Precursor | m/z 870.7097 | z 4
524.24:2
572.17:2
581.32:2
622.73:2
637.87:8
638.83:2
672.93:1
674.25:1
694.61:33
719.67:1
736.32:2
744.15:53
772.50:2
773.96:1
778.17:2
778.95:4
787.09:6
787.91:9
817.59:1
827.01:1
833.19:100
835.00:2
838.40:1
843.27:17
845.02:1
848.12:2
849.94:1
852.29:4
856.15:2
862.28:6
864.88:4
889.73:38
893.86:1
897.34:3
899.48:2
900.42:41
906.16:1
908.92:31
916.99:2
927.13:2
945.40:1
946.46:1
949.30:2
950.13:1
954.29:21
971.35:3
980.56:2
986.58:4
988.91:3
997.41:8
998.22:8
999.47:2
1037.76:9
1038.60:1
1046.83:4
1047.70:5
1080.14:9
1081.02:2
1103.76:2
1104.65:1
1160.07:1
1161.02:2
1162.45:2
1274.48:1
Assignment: (tmt)-DQSLSSNSILLVSELPEDGFTEEDIRK(tmt)
Match confidence: probable
PTMs: a TMT 6/10/11-plex tag on the N-terminus and a TMT 6/10/11-plex tag on K27; Molecular formula: C145[13C]8H249N35[15N]2O54; Monoisotopic mass: 3478.8085 Da; Explained intensity: 65%; Bonds covered: 6 of 26; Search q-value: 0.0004; Stretches of unproven order: D1-L10, P16-K27
Peak assignments: 833.19 -> y(12)^2, 744.15 -> b(12)^2, 889.73 -> y(13)^2 or y(5), 694.61 -> b(11)^2, 908.92 -> b(15)^2, 954.29 -> y(14)^2, 843.27 -> b(14)-H2O^2, 787.91 -> b(13)^2, 997.41 -> y(15)^2 or y(25)-H2O^3, 852.29 -> b(14)^2, 899.48 -> b(15)-H2O^2, 1103.76 -> y(17)^2

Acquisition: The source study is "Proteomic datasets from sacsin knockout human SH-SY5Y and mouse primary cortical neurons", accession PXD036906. The sample was prepared from Mus musculus. Protein cleavage by trypsin. The method of fragmentation was CID. Expect fragment mass errors of up to 0.5 m/z.